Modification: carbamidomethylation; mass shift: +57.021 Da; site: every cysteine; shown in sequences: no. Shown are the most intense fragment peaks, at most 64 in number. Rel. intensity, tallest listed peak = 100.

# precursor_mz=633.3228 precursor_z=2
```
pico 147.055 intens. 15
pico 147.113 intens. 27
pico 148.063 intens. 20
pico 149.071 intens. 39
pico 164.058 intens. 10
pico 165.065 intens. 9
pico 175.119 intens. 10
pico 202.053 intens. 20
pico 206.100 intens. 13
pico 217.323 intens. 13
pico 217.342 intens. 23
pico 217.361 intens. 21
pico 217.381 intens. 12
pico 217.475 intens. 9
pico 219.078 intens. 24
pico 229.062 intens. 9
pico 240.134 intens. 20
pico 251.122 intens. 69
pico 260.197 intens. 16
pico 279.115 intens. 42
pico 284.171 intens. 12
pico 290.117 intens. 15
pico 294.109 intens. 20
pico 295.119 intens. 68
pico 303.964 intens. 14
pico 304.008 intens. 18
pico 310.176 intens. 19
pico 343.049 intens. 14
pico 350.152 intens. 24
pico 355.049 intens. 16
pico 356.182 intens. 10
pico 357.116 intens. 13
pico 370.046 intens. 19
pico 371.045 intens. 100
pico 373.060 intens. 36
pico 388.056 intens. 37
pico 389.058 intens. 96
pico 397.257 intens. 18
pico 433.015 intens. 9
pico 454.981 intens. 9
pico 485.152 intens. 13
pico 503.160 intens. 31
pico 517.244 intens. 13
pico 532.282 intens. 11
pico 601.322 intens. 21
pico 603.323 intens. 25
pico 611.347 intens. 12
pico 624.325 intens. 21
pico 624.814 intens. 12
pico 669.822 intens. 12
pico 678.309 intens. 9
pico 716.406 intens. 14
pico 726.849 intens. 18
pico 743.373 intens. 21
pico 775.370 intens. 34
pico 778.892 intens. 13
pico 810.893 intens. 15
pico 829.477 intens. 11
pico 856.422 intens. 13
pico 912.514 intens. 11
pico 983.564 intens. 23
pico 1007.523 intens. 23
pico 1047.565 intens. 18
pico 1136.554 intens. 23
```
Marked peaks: 147.113 -> y1, 219.078 -> b2, 284.171 -> y2, 290.117 -> b3, 532.282 -> y4, 601.322 -> parent-CH4SO^2, 603.323 -> y5, 624.325 -> parent-H2O^2, 624.814 -> parent-NH3^2, 716.406 -> y6, 829.477 -> y7, 983.564 -> y9-CH4SO, 1047.565 -> y9
Rank 1: AM(+15.99)AM(+15.99)LIATFHK (90%)
Chemical formula: C56H92N14O15S2 | Monoisotopic mass: 1264.6308 Da | Precursor error: +0.2 ppm

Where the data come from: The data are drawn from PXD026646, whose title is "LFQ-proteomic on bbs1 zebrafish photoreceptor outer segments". Taxon: Danio rerio. Sample conditions: material: photoreceptor outer segments (retina); genotype: bbs1 knockout; time: adult, 5 months; extract: sucrose gradient enriched outer segments. The proteins were cleaved with trypsin. MS/MS on Q Exactive HF, fragmentation by HCD.